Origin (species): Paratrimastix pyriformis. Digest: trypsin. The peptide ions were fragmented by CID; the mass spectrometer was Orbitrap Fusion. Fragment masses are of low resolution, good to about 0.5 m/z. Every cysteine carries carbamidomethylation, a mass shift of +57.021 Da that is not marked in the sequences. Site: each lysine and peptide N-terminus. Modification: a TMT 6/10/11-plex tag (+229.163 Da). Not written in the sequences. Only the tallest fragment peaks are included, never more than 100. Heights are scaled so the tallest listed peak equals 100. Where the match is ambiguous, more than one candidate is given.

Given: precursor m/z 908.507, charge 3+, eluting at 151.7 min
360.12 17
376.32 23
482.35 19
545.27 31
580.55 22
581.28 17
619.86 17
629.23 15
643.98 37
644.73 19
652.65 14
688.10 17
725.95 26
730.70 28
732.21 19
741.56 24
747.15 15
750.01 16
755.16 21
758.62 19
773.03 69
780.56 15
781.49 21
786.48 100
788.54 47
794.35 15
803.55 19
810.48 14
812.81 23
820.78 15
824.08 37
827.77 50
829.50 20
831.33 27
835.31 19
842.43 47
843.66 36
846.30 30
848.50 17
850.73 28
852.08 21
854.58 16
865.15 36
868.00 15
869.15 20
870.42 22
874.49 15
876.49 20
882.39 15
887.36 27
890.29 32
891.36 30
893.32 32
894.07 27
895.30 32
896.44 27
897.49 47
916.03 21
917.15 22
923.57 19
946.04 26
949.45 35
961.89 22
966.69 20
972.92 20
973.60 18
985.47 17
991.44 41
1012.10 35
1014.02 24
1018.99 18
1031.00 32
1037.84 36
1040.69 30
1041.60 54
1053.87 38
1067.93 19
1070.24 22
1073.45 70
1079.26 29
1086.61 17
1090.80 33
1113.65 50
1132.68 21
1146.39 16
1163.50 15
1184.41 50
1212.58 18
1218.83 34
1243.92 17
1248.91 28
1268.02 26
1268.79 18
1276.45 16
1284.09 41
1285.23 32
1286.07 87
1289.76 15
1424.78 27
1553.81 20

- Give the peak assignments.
  y1 376.32
y3 580.55
y5 780.56
y6 893.32
y7 1040.69
y12++ 949.45
y14++ 1041.60
b3 545.27
b11++ 842.43
b12++ 916.03
b13++ 972.92
y6-NH3 876.49
b6-NH3 810.48
b9-H2O++ 741.56

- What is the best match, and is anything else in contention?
  GEEPANKEWALFLEAFGK (98%)

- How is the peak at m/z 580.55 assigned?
  The signal at m/z 580.55 corresponds to y3, namely the last 3 residues (FGK), charge 1+.

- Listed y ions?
  y1, y3, y5, y6, y7, y12 and y14.

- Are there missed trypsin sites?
  1 in total, after K7.